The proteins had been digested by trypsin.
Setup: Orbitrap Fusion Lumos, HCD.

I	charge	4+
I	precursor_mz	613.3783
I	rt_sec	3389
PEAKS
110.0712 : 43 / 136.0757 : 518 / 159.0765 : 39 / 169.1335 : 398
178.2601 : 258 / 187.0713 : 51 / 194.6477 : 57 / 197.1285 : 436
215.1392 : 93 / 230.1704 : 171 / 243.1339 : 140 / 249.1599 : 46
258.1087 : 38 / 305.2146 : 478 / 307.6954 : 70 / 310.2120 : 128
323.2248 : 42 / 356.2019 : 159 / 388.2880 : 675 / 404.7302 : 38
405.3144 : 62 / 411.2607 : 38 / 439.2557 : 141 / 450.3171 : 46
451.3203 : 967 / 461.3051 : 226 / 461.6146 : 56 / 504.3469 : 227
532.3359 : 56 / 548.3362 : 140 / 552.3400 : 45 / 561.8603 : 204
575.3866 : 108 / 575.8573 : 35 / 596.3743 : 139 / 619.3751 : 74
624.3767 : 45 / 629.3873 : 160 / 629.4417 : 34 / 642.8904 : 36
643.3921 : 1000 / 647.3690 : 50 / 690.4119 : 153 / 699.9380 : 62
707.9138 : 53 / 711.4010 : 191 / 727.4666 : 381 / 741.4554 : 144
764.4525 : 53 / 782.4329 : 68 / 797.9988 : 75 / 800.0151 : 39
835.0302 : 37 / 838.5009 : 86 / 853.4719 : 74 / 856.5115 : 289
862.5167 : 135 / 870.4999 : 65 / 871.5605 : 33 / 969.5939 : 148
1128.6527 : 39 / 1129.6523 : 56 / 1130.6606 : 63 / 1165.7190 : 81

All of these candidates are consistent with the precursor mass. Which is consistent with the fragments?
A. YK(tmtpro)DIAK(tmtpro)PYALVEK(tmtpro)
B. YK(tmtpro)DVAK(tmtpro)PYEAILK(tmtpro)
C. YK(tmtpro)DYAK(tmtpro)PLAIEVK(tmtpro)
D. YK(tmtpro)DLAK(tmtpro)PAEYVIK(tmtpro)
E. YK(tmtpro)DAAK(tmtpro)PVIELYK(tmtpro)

(E)
The counts of b and y ions that match are 5 for A, 4 for B, 4 for C, 4 for D and 18 for E.

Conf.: 99%
Ion assignments: [(643.3921, "b6++"), (451.3203, "y1+"), (136.0757, "Imm-Y"), (305.2146, "cleaved tag"), (197.1285, "internal-PV"), (169.1335, "internal-PV-CO"), (727.4666, "y3+"), (856.5115, "y4+"), (504.3469, "internal-AK(tmtpro)"), (711.4010, "b3+"), (356.2019, "b3++"), (690.4119, "internal-K(tmtpro)DAA"), (969.5939, "y5+"), (741.4554, "b8++"), (439.2557, "internal-PVIE"), (243.1339, "internal-IE"), (548.3362, "internal-K(tmtpro)D"), (596.3743, "b2+"), (862.5167, "b10++"), (310.2120, "internal-PVI"), (575.3866, "internal-AAK(tmtpro)"), (215.1392, "internal-IE-CO"), (838.5009, "y4-H2O+"), (1165.7190, "y7+"), (797.9988, "b9++"), (853.4719, "b5+"), (619.3751, "internal-K(tmtpro)DA"), (307.6954, "y2++"), (782.4329, "b4+"), (461.6146, "b7+++"), (532.3359, "b9+++"), (187.0713, "internal-DA"), (552.3400, "internal-PVIEL"), (159.0765, "internal-DA-CO"), (258.1087, "internal-DAA"), (835.0302, "y9++")]